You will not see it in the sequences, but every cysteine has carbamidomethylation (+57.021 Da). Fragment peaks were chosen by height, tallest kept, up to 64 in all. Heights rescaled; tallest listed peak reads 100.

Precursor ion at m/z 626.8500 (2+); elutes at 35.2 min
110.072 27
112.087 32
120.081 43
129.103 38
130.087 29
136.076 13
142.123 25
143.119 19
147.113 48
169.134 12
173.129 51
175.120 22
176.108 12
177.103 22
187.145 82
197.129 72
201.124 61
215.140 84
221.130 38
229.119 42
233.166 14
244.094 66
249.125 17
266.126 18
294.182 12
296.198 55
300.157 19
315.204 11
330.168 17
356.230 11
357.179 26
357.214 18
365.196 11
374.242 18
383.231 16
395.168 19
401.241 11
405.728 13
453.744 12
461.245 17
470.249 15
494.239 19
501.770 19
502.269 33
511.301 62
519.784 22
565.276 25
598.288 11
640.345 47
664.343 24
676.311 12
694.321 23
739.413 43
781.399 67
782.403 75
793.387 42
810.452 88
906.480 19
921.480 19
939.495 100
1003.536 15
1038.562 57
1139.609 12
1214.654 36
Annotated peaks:
ion	m/z
y1	147.113
y3	374.242
y4	511.301
y5	640.345
y6	739.413
y7	810.452
y7++	405.728
y8	939.495
y8++	470.249
y9	1038.562
y9++	519.784
y10	1139.609
b2	215.140
y1-H2O	129.103
y1-NH3	130.087
y3-H2O	356.230
y3-NH3	357.214
y8-H2O	921.480
y8-H2O++	461.245
b2-H2O	197.129
b3-H2O	296.198
a2	187.145
internal TV-CO	173.129
internal TV	201.124
internal VE	229.119
internal HQ	266.126
internal VEA	300.157
internal TVE	330.168
internal HQV	365.196
internal EHQ	395.168
internal VEHQ	494.239
H immonium	110.072
Proposed peptide: LTVEAVEHQVK [confident, 99%]
Modifications: none
Monoisotopic mass: 1251.6823 Da
Matched intensity: 60%
Source protein: Titin (TTN, Q8WZ42)
Observed mass: 1251.685 Da
Order taken from the database: Q9-V10

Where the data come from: Source organism: Homo sapiens. The technique used to fragment the peptides was HCD.